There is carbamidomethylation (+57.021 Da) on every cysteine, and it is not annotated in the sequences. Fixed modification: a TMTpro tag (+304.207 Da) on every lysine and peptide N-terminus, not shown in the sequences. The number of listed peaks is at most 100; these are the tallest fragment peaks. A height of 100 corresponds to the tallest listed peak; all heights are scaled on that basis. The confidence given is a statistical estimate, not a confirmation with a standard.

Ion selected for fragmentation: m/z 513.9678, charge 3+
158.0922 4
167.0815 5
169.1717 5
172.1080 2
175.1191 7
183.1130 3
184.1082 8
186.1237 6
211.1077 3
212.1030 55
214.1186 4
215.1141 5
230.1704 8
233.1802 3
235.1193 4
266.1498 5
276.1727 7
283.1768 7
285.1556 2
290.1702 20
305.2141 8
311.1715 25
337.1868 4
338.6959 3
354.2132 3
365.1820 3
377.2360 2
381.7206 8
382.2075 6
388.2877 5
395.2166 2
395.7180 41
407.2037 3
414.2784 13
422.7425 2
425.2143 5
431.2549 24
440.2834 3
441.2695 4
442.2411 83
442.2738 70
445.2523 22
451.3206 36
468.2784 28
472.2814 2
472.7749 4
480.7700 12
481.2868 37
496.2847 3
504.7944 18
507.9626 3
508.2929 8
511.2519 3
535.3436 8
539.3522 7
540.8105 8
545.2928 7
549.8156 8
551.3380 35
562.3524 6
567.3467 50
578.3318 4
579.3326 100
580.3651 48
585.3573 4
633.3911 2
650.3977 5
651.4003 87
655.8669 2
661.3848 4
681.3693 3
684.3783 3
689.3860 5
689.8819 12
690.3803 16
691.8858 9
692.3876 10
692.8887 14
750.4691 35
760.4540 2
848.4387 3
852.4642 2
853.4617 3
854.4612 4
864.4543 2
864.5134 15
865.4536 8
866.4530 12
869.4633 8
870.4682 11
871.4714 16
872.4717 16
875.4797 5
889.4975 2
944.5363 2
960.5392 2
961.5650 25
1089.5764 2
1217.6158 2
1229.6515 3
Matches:
1) HHPNVAEK (0.99)
Modified residues: only the fixed ones
Monoisotopic mass: 1538.8815 Da
Error: +0.1 ppm
Share of listed intensity explained: 61%
Bonds covered: 7 of 7
Precursor neutral mass: 1538.882 Da
Peak labels: 184.1082 [internal-PN-28], 186.1237 [internal-NV-28], 212.1030 [internal-PN], 214.1186 [internal-NV], 235.1193 [internal-HP], 285.1556 [internal-NVA], 290.1702 [b2^2+], 305.2141 [tag ion], 311.1715 [internal-PNV], 338.6959 [b3^2+], 382.2075 [internal-PNVA], 395.7180 [b4^2+], 414.2784 [a1], 442.2738 [b1], 445.2523 [b5^2+], 451.3206 [y1], 472.2814 [y6-18^2+], 472.7749 [y6-17^2+], 480.7700 [b6^2+], 481.2868 [y6^2+], 507.9626 [p-18^3+], 508.2929 [p-17^3+], 511.2519 [internal-PNVAE], 540.8105 [y7-18^2+], 545.2928 [b7^2+], 549.8156 [y7^2+], 551.3380 [a2], 562.3524 [y2-18], 579.3326 [b2], 580.3651 [y2], 633.3911 [y3-18], 651.4003 [y3], 750.4691 [y4], 864.5134 [y5], 872.4717 [b5-17], 889.4975 [b5], 944.5363 [y6-17], 960.5392 [b6], 961.5650 [y6], 1089.5764 [b7]

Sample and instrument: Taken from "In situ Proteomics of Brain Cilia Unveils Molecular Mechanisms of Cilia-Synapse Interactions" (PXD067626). The sample was taken from Mus musculus. Streptavidin bead enrichment of biotinylated proteins, on-bead trypsin digestion, TMTpro labelling, pooling, high-pH reversed-phase fractionation (6 or 12 fractions); nanoLC on Accucore C18 with FAIMS on Orbitrap Exploris 480 or Ascend, HCD MS2. Conditions of this sample: extract: streptavidin-enriched biotinylated proteins; fraction: fraction 5. Protease used: trypsin. Fragmentation was done with HCD.